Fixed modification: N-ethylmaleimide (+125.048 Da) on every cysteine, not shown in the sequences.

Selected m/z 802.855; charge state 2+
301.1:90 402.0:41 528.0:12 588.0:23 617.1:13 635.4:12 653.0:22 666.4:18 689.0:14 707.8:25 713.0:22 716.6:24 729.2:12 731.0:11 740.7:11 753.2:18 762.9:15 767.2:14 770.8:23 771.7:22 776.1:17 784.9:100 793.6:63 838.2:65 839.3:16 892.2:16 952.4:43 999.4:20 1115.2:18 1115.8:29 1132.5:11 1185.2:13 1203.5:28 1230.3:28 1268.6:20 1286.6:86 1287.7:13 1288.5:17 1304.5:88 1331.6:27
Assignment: TATTDYNSYDATPGK (99%)
Modified residues: none
Cleavages seen: 9 of 14
Neutral mass: 1603.695 Da
Interpreted peaks:
301.1 → y3
402.0 → y4
588.0 → y6
838.2 → y8
952.4 → y9
1230.3 → y11
1331.6 → y12
666.4 → y12 2+
716.6 → y13 2+
653.0 → b6
767.2 → b7
1132.5 → b10
1203.5 → b11
1304.5 → b12
707.8 → y13-H2O 2+
999.4 → b9-H2O
1115.2 → y10 or b10-NH3
793.6 → precursor-H2O 2+
839.3 → y8 13C

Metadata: The digest was prepared with trypsin. Data were collected with CID fragmentation on Orbitrap Fusion Lumos. Expect fragment mass errors of up to 0.5 m/z.